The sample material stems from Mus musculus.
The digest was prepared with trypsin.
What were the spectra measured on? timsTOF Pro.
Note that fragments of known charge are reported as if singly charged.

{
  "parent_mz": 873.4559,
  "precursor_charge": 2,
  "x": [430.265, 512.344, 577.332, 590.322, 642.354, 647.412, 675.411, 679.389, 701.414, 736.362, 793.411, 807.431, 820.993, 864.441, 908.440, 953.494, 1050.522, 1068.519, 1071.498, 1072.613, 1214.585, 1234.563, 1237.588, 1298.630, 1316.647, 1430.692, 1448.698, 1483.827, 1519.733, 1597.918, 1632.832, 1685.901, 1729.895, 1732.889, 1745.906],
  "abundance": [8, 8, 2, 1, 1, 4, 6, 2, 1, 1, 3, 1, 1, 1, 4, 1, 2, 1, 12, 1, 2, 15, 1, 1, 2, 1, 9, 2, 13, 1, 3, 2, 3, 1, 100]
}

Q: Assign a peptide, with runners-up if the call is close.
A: LLAK[+86.0368]YYDDTFPSVK [strong, 90%]

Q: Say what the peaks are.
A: 430.27 -> y4; 577.33 -> y5 +F; 793.41 -> y7 +DT; 908.44 -> y8 +D; 1071.50 -> y9 +Y; 1234.56 -> y10 +Y; 1448.70 -> y11 +K[+86.0368]; 1519.73 -> y12 +A; 1632.83 -> y13 +L; 512.34 -> b4; 675.41 -> b5 +Y; 953.49 -> b7 +YD; 1068.52 -> b8 +D; 1316.65 -> b10 +TF; 1430.69 -> y11-H2O; 1050.52 -> b8-H2O; 1298.63 -> b10-H2O; 647.41 -> a5; 864.44 -> parent-H2O^2; 1745.91 -> parent

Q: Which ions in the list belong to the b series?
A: b4, b5, b7, b8 and b10.